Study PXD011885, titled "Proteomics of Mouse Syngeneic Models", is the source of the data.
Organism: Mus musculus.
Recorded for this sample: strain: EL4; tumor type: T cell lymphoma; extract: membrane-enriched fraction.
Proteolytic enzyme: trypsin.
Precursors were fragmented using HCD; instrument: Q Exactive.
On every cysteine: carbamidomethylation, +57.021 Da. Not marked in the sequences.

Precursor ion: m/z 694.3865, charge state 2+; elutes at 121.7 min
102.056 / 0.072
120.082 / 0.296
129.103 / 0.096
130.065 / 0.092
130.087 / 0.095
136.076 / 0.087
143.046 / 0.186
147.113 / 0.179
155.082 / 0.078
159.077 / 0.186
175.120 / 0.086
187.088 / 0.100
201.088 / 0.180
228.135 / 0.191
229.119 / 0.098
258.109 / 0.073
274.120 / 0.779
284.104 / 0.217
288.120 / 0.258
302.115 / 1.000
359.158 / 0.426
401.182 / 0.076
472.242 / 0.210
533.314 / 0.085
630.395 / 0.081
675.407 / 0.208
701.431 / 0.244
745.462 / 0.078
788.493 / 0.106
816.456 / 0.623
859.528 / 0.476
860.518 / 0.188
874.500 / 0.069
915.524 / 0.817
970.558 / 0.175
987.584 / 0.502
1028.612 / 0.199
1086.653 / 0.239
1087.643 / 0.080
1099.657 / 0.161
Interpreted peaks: 302.115 is b2, 274.120 is a2, 987.584 is y9, 859.528 is y8, 1086.653 is y10, 284.104 is b2-H2O, 675.407 is y6, 228.135 is int(VQ), 147.113 is y1, 970.558 is y9-NH3, 788.493 is y7, 129.103 is y1-H2O, 130.087 is y1-NH3, 401.182 is b3
Best candidate: DWVQAINSTLLK
Match confidence: very strong, 99%
Modifications: none; Formula: C63H102N16O19; Monoisotopic mass: 1386.7507 Da; Share of listed intensity explained: 46%; Precursor neutral mass: 1386.758 Da
Probably mixed in: TGEAIVDAALSALR [z=2] - 159.077 is b2, 175.120 is y1, 288.120 is b3, 359.158 is b4, 472.242 is b5, 630.395 is y6, 701.431 is y7, 816.456 is y8, 915.524 is y9, 1028.612 is y10, 1099.657 is y11